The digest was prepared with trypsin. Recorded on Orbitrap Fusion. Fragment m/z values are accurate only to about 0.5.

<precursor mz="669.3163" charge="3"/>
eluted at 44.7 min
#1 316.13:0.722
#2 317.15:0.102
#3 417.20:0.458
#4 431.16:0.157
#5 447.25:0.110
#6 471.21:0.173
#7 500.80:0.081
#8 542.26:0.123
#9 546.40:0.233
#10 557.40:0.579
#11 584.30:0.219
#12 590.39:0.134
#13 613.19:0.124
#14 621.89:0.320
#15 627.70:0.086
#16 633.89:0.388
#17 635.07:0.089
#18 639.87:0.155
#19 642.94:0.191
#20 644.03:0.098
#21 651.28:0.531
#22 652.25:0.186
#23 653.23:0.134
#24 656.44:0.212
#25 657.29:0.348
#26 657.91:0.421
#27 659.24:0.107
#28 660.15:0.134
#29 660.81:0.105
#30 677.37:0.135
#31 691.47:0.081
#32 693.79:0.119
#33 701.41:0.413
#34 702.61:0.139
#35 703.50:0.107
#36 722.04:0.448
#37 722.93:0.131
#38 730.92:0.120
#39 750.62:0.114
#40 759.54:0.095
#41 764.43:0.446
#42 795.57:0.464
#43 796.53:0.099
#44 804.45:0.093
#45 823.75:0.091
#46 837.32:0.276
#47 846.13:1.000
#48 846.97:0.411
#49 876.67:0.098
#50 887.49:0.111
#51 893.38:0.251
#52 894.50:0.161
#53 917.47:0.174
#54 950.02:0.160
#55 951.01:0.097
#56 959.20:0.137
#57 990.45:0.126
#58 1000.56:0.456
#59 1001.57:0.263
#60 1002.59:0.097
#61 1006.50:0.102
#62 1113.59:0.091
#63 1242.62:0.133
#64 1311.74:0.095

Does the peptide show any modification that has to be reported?
Negative.

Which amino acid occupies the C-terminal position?
It is alanine (A).

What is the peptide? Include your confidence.
ELDMLVDAILESMETPEA, 99%

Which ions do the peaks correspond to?
y3 +PEA (316.13), y4 +T (417.20), y5 +E (546.40), y6 +M (677.37), y7 +S (764.43), y8 +E (893.38), y9 +L (1006.50), b6 (701.41), b8 +DA (887.49), b9 +I (1000.56), b9++ (500.80), b10 +L (1113.59), b10++ (557.40), b11 +E (1242.62), b11++ (621.89), b13++ +SM (730.92), b14++ +E (795.57), b15++ +T (846.13), b17++ +PE (959.20), b4-H2O (471.21), b5-H2O (584.30), b12-H2O (1311.74), b12-H2O++ (656.44), b13-H2O++ (722.04), b17-H2O++ (950.02), b6 isotope (702.61), b9 isotope (1001.57)